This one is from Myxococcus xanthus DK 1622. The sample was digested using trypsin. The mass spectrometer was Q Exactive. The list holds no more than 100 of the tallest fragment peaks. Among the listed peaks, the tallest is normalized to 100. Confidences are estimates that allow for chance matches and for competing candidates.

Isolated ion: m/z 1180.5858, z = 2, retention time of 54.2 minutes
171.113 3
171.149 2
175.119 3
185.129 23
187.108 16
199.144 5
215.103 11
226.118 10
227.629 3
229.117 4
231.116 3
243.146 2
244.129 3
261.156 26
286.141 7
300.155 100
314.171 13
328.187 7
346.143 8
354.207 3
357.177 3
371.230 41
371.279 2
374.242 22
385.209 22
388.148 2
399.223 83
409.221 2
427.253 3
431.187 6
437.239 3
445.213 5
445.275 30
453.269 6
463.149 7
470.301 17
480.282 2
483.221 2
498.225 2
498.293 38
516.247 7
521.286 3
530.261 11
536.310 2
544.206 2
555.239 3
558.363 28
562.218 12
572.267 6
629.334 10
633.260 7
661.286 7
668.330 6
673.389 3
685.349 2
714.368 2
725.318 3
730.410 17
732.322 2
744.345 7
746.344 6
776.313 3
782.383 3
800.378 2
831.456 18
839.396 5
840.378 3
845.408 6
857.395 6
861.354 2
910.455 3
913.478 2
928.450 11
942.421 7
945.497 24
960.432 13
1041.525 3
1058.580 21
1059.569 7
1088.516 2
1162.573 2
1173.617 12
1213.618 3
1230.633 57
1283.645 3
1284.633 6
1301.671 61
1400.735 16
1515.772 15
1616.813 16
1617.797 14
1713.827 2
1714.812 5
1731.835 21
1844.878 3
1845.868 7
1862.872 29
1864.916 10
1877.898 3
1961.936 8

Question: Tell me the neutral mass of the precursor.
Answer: 2359.157 Da, obtained as 2 × (m/z − 1.00728).

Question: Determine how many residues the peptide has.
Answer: 23 residues.

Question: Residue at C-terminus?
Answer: Lysine (K)

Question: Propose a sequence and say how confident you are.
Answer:
  ALDVVMDTDVAGDINTGDLALNK (0.99)

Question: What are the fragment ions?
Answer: 171.11 int(VA), 171.15 int(VV-28), 185.13 b2, 187.11 int(DV-28), 199.14 int(VV), 215.10 int(DV), 229.12 int(LD), 231.12 int(VM), 243.15 y2-18, 244.13 y2-17, 261.16 y2, 286.14 int(DVA), 300.16 b3, 314.17 int(DVV), 328.19 int(LDV), 346.14 int(VMD), 357.18 int(AGDI), 371.23 a4, 374.24 y3, 388.15 int(NTGD), 399.22 b4, 427.25 int(LDVV), 445.21 int(DVVM), 445.28 y4, 463.15 int(MDTD), 470.30 a5, 480.28 b5-18, 498.29 b5, 558.36 y5, 629.33 b6, 673.39 y6, 730.41 y7, 831.46 y8, 845.41 b8, 942.42 b9-18, 945.50 y9, 960.43 b9, 1058.58 y10, 1088.52 y21(2+), 1173.62 y11, 1213.62 y12-17, 1230.63 y12, 1283.65 y13-18, 1284.63 y13-17, 1301.67 y13, 1400.74 y14, 1515.77 y15, 1616.81 y16, 1713.83 y17-18, 1714.81 y17-17, 1731.84 y17, 1844.88 y18-18, 1845.87 y18-17, 1862.87 y18, 1961.94 y19

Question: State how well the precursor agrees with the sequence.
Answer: -0.3 ppm, based on a calculated m/z of 1180.5861.